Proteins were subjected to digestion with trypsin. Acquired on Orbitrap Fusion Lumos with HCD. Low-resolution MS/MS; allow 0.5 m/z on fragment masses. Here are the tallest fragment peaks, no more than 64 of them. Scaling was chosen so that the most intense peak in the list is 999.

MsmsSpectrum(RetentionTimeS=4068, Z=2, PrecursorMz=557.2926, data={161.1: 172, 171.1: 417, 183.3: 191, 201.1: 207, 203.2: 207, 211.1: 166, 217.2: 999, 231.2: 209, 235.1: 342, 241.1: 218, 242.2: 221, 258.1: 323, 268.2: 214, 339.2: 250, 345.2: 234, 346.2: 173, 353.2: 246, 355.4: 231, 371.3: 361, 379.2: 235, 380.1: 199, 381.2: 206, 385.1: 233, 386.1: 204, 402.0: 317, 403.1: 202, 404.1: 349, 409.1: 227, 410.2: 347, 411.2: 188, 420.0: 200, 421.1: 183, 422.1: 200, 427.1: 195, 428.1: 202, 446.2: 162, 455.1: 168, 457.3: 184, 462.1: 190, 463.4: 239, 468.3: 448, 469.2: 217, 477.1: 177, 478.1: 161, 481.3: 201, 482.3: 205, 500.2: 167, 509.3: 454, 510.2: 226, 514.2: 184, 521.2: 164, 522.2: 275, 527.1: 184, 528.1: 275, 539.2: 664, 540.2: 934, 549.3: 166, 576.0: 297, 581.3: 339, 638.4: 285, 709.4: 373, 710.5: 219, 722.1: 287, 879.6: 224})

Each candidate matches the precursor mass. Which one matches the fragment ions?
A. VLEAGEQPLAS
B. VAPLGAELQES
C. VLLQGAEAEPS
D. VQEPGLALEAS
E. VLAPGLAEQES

Answer B: VAPLGAELQES. The matched b and y ions number 0 for A, 7 for B, 2 for C, 0 for D and 3 for E.

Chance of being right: 95%
Peak identities: 509.3 is b6; 171.1 is b2; 235.1 is y2; 638.4 is b7; 353.2 is a4; 345.2 is y3-H2O; 879.6 is b9; 268.2 is b3; 381.2 is b4